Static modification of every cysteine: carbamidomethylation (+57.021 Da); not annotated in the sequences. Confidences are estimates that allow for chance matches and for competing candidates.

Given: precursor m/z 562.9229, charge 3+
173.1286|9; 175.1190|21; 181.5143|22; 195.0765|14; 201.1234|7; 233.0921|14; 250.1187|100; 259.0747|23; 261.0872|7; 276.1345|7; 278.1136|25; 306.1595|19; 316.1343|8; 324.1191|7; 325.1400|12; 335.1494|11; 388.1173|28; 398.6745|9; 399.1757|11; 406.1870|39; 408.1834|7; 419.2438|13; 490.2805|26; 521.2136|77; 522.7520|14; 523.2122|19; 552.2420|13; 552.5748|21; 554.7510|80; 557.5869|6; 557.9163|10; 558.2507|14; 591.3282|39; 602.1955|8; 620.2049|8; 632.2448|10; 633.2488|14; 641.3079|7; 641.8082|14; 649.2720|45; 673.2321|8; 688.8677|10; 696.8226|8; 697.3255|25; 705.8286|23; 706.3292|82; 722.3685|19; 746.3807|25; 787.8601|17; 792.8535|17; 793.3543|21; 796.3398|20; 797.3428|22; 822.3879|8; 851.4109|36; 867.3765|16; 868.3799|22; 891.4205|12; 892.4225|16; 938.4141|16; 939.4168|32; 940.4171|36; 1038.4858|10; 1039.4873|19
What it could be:
1. NYEDKVAAFQDACR: confident
PTMs: only the fixed ones
Calculated monoisotopic mass: 1685.7468 Da
Precursor error: +0.1 ppm
Matched intensity: 33%
Taxon: Chlamydomonas reinhardtii
Observed mass: 1685.747 Da
Residues whose order the peaks leave open: N1-Y2, E3-V6
Identified fragments: 175.1190 = y1 | 335.1494 = y2 | 406.1870 = y3 | 521.2136 = y4 | 649.2720 = y5 | 325.1400 = y5(2+) | 796.3398 = y6 | 398.6745 = y6(2+) | 867.3765 = y7 | 938.4141 = y8 | 278.1136 = b2 | 891.4205 = b8 | 1038.4858 = b9 | 632.2448 = y5-NH3 | 316.1343 = y5-H2O(2+) | 261.0872 = b2-NH3 | 633.2488 = b5-NH3 | 250.1187 = a2

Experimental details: Species of origin: Chlamydomonas reinhardtii. Recorded for this sample: strain: CC-4422 (dhc1b-3, mt+); genotype: dhc1b-3 temperature-sensitive dynein-2 heavy chain mutant; material: cilia; treatment: 34 °C for 10 hours, in situ DSSO cross-linking; medium: Tris-acetate-phosphate (TAP); extract: DSSO cross-linked peptides, size exclusion chromatography fraction; fraction: SEC B12. Digest: trypsin. MS instrument: Orbitrap Eclipse.